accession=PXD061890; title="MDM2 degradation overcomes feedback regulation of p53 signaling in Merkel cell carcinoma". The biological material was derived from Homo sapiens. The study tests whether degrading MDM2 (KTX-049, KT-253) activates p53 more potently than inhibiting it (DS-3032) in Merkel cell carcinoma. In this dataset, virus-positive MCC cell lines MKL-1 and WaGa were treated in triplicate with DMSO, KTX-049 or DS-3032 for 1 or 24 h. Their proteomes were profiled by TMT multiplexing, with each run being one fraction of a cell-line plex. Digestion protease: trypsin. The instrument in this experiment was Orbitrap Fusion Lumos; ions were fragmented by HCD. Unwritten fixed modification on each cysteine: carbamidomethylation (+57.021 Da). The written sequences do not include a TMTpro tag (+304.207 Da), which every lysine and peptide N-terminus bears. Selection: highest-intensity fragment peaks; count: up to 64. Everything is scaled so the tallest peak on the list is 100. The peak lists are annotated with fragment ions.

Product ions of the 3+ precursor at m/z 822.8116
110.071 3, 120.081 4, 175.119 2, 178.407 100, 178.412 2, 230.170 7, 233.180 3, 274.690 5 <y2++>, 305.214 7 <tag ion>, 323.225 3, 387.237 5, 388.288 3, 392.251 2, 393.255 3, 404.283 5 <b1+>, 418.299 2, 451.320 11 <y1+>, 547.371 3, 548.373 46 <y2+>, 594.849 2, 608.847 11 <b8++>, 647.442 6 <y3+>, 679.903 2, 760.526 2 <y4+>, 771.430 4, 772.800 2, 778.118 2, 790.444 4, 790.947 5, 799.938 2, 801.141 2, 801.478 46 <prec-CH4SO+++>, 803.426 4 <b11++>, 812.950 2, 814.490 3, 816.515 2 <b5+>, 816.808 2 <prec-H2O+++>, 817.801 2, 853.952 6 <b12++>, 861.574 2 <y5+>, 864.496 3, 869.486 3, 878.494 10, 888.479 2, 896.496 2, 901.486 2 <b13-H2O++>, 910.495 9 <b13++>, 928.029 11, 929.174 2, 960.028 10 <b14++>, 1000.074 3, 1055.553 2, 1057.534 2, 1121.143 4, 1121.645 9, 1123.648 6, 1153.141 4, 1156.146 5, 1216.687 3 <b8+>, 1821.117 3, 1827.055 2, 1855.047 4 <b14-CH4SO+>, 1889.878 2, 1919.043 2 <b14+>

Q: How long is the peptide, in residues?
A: Residue count: 16.

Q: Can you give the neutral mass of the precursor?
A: M = (m/z − 1.00728) × 3 = 2465.413 Da.

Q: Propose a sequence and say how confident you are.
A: VLEGLREDM[Oxidation]LETLVPK
Confidence: near certain